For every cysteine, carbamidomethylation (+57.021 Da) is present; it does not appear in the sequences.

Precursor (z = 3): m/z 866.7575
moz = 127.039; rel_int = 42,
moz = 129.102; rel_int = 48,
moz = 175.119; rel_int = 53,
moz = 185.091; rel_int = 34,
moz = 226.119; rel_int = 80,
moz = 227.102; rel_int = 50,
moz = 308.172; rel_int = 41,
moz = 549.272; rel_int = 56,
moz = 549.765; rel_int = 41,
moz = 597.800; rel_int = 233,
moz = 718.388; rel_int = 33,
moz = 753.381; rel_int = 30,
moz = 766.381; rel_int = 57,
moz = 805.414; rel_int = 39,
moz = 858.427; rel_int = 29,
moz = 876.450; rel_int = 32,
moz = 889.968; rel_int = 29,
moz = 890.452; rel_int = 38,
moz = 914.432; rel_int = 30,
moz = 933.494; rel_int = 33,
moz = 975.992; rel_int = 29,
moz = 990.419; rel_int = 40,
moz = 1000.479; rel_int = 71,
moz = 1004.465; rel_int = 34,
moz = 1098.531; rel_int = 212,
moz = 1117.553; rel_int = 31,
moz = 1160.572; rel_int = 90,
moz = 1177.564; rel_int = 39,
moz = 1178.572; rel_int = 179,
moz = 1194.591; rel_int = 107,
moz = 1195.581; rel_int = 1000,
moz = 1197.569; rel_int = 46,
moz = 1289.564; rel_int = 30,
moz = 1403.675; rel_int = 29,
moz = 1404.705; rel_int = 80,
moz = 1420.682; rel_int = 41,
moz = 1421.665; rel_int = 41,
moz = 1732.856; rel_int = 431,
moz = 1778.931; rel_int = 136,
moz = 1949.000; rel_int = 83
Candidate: LGHPEALSAGTGSPQ[Deamidated]PPSFTYAQQR [speculative]
Observed mass: 2597.251 Da
What each peak is: 175.119 y1; 766.381 y6; 1000.479 y8; 549.272 y9^2; 1194.591 y10; 597.800 y10^2; 1420.682 y12; 308.172 b3; 718.388 b7; 805.414 b8; 876.450 b9; 933.494 b10; 1178.572 b13; 1177.564 y10-NH3; 1403.675 y12-NH3; 1160.572 b13-H2O

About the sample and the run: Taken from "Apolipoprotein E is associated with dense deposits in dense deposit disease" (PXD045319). The sample analysed here came from Homo sapiens. Experimental condition: material: laser-microdissected glomeruli (FFPE kidney biopsy). Digestion of the proteins employed trypsin.